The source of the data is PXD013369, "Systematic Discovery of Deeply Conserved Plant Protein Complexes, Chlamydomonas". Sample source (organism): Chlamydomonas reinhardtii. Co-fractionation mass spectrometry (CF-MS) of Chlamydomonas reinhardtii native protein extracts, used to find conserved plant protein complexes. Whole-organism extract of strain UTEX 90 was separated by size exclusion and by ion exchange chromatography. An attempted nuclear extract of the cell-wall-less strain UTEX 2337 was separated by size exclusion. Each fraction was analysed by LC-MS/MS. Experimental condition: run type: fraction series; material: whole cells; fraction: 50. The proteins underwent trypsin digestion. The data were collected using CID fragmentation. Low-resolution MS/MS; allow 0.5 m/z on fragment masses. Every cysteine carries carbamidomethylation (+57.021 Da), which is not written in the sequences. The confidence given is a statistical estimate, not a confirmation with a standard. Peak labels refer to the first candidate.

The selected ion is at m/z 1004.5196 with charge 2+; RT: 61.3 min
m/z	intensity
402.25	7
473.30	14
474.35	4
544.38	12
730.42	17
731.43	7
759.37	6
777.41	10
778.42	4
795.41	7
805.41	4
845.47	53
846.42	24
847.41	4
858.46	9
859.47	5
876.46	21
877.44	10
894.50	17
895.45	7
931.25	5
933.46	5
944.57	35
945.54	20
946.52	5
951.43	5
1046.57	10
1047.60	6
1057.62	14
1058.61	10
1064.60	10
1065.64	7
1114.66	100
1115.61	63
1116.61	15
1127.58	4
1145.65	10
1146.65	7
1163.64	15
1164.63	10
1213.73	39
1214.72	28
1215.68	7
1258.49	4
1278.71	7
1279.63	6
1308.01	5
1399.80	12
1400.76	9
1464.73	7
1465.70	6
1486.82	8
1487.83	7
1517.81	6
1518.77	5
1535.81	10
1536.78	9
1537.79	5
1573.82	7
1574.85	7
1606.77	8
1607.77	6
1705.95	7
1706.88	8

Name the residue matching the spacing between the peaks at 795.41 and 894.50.
Peak-to-peak difference 99.09; matches valine (V), residue mass 99.07.

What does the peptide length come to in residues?
18 residues.

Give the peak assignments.
y3 +VQR = 402.25, y4 +A = 473.30, y5 +A = 544.38, y6 +W = 730.42, y7 +D = 845.47, y8 +V = 944.57, y9 +L = 1057.62, y10 +G = 1114.66, y11 +V = 1213.73, y12 +W = 1399.80, y13 +S = 1486.82, y14 +S = 1573.82, b7 = 795.41, b8 +V = 894.50, b9 +G = 951.43, b10 +L = 1064.60, b11 +V = 1163.64, b12 +D = 1278.71, b13 +W = 1464.73, b14 +A = 1535.81, b15 +A = 1606.77, b16 +V = 1705.95, b7-H2O = 777.41, b8-H2O = 876.46, b9-H2O = 933.46, b10-H2O = 1046.57, b11-H2O = 1145.65, b14-H2O = 1517.81, y4 M+1 = 474.35, y6 M+1 = 731.43, b7-H2O M+1 = 778.42, y7 M+1 = 846.42, b8-H2O M+1 = 877.44, b8 M+1 = 895.45, y8 M+1 = 945.54, y9 M+1 = 1058.61, b10 M+1 = 1065.64, y10 M+1 = 1115.61, b11 M+1 = 1164.63, y11 M+1 = 1214.72, b12 M+1 = 1279.63, y12 M+1 = 1400.76, b13 M+1 = 1465.70, y13 M+1 = 1487.83, b14-H2O M+1 = 1518.77, b14 M+1 = 1536.78, y14 M+1 = 1574.85, b15 M+1 = 1607.77, b16 M+1 = 1706.88

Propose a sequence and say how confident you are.
ASYLSSWVGLVDWAAVQR [99%]

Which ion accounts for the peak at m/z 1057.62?
At m/z 1057.62: y9, corresponding to the last 9 residues (LVDWAAVQR), charge 1+.

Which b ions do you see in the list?
b7, b8, b9, b10, b11, b12, b13, b14, b15 and b16.

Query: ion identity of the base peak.
m/z 1114.66 is labelled y10, which refers to the last 10 residues (GLVDWAAVQR), charge 1+.

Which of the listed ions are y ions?
y3, y4, y5, y6, y7, y8, y9, y10, y11, y12, y13 and y14.